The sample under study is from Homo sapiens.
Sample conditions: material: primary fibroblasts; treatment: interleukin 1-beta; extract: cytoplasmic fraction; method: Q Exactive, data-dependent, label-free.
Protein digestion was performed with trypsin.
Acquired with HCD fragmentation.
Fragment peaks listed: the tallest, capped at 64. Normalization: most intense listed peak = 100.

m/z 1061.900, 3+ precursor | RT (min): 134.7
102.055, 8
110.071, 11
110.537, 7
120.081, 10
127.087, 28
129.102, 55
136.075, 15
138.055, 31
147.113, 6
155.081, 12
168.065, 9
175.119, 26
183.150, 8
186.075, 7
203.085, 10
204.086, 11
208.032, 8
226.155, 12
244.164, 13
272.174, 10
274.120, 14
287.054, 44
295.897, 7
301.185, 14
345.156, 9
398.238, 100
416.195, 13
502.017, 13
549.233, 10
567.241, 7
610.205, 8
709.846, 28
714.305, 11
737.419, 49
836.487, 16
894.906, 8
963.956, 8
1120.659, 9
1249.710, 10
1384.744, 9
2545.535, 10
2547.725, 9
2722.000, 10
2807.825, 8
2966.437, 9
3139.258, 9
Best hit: AMAAAAQDKGQVGPGAGPLELEGVKVPLEPGPK via the M+1 peak
Confidence: 50%
Other possibilities: AMAAAAQ[Deamidated]DKGQVGPGAGPLELEGVKVPLEPGPK - 20%; AMAAAAQDKGQ[Deamidated]VGPGAGPLELEGVKVPLEPGPK - 20%
From protein: Vasorin (VASN, Q6EMK4)
Location: 604-636
Species: Homo sapiens
Neutral mass: 3182.678 Da (M+1 peak)
Assigned peaks under the best match:
102.055 E immonium
129.102 y(1)-H2O
147.113 y(1)
203.085 b(2)
226.155 y(2)-H2O
244.164 y(2)
274.120 b(3)
301.185 y(3)
345.156 b(4)
398.238 y(4)
416.195 b(5)
737.419 y(7)
836.487 y(8)
1120.659 y(11)
1249.710 y(12)